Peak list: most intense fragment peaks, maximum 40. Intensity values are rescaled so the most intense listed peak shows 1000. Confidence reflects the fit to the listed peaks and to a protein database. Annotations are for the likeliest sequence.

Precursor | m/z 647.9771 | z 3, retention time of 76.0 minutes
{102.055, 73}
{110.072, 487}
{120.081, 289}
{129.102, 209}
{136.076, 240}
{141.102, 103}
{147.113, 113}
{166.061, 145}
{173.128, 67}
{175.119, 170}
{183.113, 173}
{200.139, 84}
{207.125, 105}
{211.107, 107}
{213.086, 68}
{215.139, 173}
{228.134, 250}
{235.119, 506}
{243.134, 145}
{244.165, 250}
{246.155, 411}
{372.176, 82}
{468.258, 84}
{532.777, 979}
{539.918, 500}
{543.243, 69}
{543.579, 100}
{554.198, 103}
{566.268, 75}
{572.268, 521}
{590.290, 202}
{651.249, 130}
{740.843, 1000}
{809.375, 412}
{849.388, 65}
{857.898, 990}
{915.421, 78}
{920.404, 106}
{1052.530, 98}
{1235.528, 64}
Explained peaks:
y1 +R: 175.119
y2 +A: 246.155
y7 2+: 468.258
y8 2+ +E: 532.777
y9 2+ +D: 590.290
y11 2+ +WD: 740.843
y12 2+ +H: 809.375
y12 3+: 539.918
y13 2+ +P: 857.898
y13 3+: 572.268
b2 +IN: 228.134
y13-NH3 2+: 849.388
b2-NH3: 211.107
a2: 200.139
internal PH-CO: 207.125
internal PH: 235.119
internal HWDD: 554.198
internal PHWDD: 651.249
Imm-E: 102.055
Imm-H: 110.072
Imm-Y: 136.076
Top candidate: INPHWDDERLYQEAR
Estimated probability: 0.99
Monoisotopic mass: 1940.9129 Da
Measured neutral mass: 1940.909 Da
Order not shown by the fragments: I1-N2, W5-D6, R9-E13

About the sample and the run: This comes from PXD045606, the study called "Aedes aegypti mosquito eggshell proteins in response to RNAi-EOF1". The biological source of the sample is Aedes aegypti aegypti. Recorded for this sample: material: eggshell from mature ovarian follicles; extract: 6 M guanidine hydrochloride extraction, gel band; time: 4 days after blood meal. Peptides were generated by digestion with trypsin. The instrument used was Q Exactive Plus.